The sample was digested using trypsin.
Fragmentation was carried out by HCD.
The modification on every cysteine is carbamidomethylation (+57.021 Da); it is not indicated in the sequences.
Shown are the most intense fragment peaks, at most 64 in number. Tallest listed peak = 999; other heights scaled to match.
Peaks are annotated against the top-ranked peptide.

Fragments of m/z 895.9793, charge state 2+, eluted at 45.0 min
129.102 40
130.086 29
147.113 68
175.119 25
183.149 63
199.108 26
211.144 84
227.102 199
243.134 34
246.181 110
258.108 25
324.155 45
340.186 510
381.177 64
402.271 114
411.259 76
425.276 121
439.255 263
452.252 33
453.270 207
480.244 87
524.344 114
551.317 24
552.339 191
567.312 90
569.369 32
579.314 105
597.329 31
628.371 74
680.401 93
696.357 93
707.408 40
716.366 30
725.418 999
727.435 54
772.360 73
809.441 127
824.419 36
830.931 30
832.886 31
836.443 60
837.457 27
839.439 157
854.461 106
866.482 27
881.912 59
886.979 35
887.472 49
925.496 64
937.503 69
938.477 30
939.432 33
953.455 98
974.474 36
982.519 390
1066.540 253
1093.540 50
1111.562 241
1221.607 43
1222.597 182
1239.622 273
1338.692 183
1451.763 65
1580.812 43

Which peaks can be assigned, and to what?
147.113 [y1 +K], 246.181 [y2 +V], 402.271 [y4 +GV], 628.371 [y6 +PE], 725.418 [y7 +P], 854.461 [y8 +E], 925.496 [y9 +A], 982.519 [y10 +G], 1111.562 [y11 +E], 1239.622 [y12 +Q], 1338.692 [y13 +V], 1451.763 [y14 +L], 1580.812 [y15 +E], 839.439 [y16²⁺ +P], 211.144 [b2 +IP], 340.186 [b3 +E], 453.270 [b4 +L], 552.339 [b5 +V], 680.401 [b6 +Q], 809.441 [b7 +E], 937.503 [b9 +GA], 1066.540 [b10 +E], 129.102 [y1-H2O], 130.086 [y1-NH3], 707.408 [y7-H2O], 836.443 [y8-H2O], 1221.607 [y12-H2O], 1222.597 [y12-NH3], 830.931 [y16-NH3²⁺], 183.149 [a2], 425.276 [a4], 524.344 [a5], 886.979 [parent-H2O²⁺], 887.472 [parent-NH3²⁺], 199.108 [int PE-CO], 227.102 [int PE], 243.134 [int EL], 258.108 [int QE], 324.155 [int EPP], 381.177 [int PPEG], 439.255 [int PELV], 480.244 [int PPEGV], 567.312 [int PELVQ], 579.314 [int PPEGVV], 696.357 [int PELVQE]

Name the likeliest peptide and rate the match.
#1 IPELVQEGAEPPEGVVK - 0.99